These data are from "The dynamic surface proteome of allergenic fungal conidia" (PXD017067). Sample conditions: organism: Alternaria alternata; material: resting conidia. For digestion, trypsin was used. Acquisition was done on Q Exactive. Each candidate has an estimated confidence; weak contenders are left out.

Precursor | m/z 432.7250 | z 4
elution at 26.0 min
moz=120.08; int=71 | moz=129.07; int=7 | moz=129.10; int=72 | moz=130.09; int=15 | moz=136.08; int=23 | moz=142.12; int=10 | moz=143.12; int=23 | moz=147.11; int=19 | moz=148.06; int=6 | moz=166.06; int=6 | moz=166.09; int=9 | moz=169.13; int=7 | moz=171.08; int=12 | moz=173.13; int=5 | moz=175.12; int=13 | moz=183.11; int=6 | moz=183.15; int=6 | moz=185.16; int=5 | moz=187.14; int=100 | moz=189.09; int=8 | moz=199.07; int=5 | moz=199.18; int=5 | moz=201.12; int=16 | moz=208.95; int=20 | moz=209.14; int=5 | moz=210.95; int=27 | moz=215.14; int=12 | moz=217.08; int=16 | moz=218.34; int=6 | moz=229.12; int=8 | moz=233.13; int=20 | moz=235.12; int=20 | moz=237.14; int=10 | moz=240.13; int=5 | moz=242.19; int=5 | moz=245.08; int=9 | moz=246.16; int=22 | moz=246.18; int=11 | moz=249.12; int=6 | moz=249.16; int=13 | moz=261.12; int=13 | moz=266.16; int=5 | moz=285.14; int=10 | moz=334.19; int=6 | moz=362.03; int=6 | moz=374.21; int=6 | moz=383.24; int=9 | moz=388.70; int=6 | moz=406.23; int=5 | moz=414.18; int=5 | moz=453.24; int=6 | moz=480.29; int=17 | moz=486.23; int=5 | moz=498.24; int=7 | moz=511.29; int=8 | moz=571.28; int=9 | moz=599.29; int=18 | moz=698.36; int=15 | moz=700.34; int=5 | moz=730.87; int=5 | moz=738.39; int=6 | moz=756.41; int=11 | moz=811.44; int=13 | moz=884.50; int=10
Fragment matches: 147.11 (y1+) | 246.18 (y2+) | 383.24 (y3+) | 480.29 (y4+) | 756.41 (y6+) | 884.50 (y7+) | 215.14 (b2+) | 129.10 (y1-H2O+) | 130.09 (y1-NH3+) | 738.39 (y6-H2O+) | 187.14 (a2+) | 334.19 (internal PHV) | 414.18 (internal EFH) | 120.08 (immonium F)
Shortlist:
1. TLTDEFHKEFPHVK	0.99
Modifications: none | Monoisotopic mass: 1726.8679 Da | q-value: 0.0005 | Precursor neutral mass: 1726.871 Da | Cleavage: one end was not made by the enzyme